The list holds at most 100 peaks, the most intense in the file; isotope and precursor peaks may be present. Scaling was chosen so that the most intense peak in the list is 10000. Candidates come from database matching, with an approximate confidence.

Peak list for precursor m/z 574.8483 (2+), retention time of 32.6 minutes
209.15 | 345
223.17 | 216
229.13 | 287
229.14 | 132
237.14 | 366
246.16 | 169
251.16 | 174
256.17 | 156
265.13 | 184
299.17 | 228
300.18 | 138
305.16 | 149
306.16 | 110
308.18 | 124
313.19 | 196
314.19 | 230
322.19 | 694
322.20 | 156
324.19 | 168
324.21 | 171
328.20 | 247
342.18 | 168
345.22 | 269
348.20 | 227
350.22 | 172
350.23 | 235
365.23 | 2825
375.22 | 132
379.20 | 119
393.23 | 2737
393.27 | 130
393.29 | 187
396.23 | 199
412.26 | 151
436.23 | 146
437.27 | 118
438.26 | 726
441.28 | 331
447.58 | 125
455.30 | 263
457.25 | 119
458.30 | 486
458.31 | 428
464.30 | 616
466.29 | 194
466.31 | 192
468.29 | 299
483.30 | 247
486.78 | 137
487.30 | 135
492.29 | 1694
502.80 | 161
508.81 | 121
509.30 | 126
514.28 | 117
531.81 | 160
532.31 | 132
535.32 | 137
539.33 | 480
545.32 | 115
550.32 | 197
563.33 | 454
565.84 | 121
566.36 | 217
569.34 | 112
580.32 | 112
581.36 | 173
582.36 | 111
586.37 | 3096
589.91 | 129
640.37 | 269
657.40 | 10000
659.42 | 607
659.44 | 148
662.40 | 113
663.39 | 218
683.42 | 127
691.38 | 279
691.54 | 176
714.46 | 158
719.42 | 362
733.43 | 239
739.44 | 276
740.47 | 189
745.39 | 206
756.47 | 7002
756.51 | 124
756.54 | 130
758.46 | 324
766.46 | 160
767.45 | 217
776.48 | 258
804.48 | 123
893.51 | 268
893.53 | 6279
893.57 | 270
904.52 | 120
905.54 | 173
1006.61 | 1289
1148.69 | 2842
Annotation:
229.13	y2-17
246.16	y2
256.17	b3
299.17	int. VAQ
313.19	int. AQI
322.19	int. ALH
328.20	y3-17
345.22	y3
350.22	int. LHV
365.23	a4
375.22	b4-18
393.23	b4
441.28	y4-17
458.31	y4
464.30	a5
492.29	b5
539.33	y10(2+)
545.32	b6-18
563.33	b6
565.84	p-18(2+)
569.34	y5-17
586.37	y5
640.37	y6-17
657.40	y6
691.38	b7
739.44	y7-17
756.47	y7
776.48	a8
804.48	b8
893.53	y8
1006.61	y9
1148.69	p
Assignment: AALHVAQIVAR (99%)
Modifications: none
Chemical formula: C51H89N17O13
Monoisotopic mass: 1147.6826 Da
Matched intensity: 77%
Backbone bonds with an ion: 9 of 10
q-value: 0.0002
Neutral mass: 1147.682 Da
Order not shown by the fragments: A10-R11

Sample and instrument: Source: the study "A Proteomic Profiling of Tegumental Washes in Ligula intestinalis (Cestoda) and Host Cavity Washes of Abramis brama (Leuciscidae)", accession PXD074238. The sample: extract: PBS wash with protease inhibitors. The protease used was trypsin. Acquisition instrument: timsTOF Pro.